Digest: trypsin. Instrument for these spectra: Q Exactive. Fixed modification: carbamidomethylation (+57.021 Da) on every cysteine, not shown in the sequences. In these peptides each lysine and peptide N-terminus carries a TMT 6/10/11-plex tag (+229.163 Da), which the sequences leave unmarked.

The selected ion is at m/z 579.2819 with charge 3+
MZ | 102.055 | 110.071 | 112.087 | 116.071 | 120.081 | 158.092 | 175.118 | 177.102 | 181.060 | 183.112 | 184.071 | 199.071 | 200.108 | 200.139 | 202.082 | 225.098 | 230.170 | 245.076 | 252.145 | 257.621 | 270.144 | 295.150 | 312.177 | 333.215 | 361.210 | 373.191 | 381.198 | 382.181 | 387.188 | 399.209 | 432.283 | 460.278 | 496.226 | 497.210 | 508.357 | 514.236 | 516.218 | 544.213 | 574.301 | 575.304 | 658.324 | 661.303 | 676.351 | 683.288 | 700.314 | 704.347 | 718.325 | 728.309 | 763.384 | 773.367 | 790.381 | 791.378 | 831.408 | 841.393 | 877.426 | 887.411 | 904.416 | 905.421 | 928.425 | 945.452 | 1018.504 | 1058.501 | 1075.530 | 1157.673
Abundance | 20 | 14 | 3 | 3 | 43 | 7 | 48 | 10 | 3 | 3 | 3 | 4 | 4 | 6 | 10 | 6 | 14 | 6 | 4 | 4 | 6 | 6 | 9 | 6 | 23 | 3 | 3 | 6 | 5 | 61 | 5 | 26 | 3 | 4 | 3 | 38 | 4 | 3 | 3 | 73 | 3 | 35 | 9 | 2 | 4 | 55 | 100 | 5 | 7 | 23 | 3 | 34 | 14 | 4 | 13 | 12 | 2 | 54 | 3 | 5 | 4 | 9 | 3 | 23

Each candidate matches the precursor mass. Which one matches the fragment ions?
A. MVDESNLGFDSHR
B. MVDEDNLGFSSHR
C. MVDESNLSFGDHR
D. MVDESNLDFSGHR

MVDESNLGFDSHR, choice A. Matched b and y ions by option: 18 for A, 8 for B, 12 for C and 12 for D.

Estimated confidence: confident, 99%
Ions assigned:
- 718.325: y(6)
- 575.304: b(3)
- 399.209: y(3)
- 704.347: b(4)
- 905.421: b(6)
- 175.118: y(1)
- 120.081: imm(F)
- 514.236: y(4)
- 661.303: y(5)
- 791.378: b(5)
- 460.278: b(2)
- 361.210: b(1)
- 773.367: b(5)-H2O
- 102.055: imm(E)
- 110.071: imm(H)
- 831.408: y(7)
- 230.170: whole tag
- 877.426: a(6)
- 887.411: b(6)-H2O
- 202.082: int SN
- 312.177: y(2)
- 1058.501: b(8)-NH3
- 676.351: a(4)
- 158.092: y(1)-NH3
- 763.384: a(5)
- 245.076: int DE
- 295.150: y(2)-NH3
- 225.098: int SH
- 382.181: y(3)-NH3
- 333.215: a(1)
- 945.452: y(8)
- 432.283: a(2)
- 700.314: y(6)-H2O
- 497.210: y(4)-NH3
- 200.108: y(3) 2+
- 1018.504: b(7)
- 257.621: y(4) 2+
- 112.087: imm(R-NH3)
- 928.425: y(8)-NH3
- 184.071: int SN-H2O
- 1075.530: b(8)
- 496.226: y(4)-H2O
- 381.198: y(3)-H2O